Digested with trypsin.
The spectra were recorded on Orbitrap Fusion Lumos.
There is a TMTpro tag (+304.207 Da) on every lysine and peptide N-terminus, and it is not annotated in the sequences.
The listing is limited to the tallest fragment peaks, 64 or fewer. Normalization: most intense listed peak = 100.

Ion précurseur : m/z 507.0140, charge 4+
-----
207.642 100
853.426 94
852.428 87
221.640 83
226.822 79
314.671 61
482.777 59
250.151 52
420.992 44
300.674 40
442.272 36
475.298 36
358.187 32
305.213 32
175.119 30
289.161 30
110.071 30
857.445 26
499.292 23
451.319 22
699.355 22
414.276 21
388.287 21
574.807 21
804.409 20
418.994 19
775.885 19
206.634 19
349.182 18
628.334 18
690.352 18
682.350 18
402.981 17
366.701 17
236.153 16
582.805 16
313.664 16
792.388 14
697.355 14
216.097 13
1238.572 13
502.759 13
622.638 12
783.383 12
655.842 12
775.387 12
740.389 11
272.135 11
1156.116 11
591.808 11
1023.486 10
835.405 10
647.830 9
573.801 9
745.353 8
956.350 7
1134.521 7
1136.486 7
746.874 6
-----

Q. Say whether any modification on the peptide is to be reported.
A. Yes, dioxidation on W6.

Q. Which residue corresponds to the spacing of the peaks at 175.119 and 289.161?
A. That is a gap of 114.042, so it matches asparagine (N) (residue mass 114.043).

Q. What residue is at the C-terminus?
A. Residue: arginine (R).

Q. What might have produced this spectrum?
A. HGESQW(+31.99)NKENR [0.90]

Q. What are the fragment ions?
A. 175.119 (y1), 289.161 (y2), 482.777 (y5 2+), 591.808 (y6 2+), 655.842 (y7 2+), 699.355 (y8 2+), 792.388 (y10 2+), 442.272 (b1), 221.640 (b1 2+), 499.292 (b2), 250.151 (b2 2+), 628.334 (b3), 314.671 (b3 2+), 358.187 (b4 2+), 272.135 (y2-NH3), 582.805 (y6-H2O 2+), 690.352 (y8-H2O 2+), 783.383 (y10-H2O 2+), 697.355 (b4-H2O), 349.182 (b4-H2O 2+), 414.276 (a1), 502.759 (precursor-NH3 4+), 216.097 (internal SQ), 110.071 (immonium H), 305.213 (whole tag)

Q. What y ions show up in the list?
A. y1, y2, y5, y6, y7, y8 and y10.

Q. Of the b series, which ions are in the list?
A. b1, b2, b3 and b4.